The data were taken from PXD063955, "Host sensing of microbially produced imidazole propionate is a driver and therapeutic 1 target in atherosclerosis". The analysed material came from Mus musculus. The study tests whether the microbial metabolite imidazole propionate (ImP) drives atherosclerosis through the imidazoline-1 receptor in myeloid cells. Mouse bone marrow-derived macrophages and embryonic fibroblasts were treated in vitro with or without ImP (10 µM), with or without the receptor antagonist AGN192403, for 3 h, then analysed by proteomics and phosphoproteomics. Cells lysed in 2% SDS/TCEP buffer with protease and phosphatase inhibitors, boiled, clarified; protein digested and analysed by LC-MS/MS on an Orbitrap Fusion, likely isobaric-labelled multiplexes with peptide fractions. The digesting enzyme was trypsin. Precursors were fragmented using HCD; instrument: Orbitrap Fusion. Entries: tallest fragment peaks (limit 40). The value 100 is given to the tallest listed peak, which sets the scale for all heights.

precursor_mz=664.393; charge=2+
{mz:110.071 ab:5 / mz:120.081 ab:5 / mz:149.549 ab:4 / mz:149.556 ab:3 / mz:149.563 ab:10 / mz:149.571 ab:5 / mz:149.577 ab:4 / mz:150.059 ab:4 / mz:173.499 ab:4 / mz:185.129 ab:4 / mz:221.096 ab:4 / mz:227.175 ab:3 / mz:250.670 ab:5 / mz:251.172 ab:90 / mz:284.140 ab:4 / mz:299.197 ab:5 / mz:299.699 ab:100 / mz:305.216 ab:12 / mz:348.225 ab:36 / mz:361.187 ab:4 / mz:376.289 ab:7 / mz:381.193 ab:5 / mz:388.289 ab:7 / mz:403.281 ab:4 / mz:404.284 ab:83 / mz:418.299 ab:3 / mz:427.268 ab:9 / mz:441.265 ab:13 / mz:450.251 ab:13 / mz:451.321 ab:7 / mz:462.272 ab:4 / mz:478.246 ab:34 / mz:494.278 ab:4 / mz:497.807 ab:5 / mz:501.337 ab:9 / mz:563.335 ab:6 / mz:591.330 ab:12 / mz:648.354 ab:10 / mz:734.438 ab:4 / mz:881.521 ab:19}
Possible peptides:
  (+304.21)-VPPPWLIAM (confidence 99%)
Explained intensity: 34%
Backbone bonds with an ion: 5 of 8
Protein: Splicing factor 3B subunit 2 (Sf3b2, Q3UJB0)
Location: 611-619
Termini: one end was not made by the enzyme
Order taken from the database: P3-W5
Ions assigned: {"150.059": "y1 +M", "221.096": "y2 +A", "404.284": "b1 +(+304.21)-V", "501.337": "b2 +P", "881.521": "b5 +PPW", "376.289": "a1", "381.193": "int(PPW)", "478.246": "int(PPPW)", "494.278": "int(PPWL)", "591.330": "int(PPPWL)", "305.216": "cleaved tag"}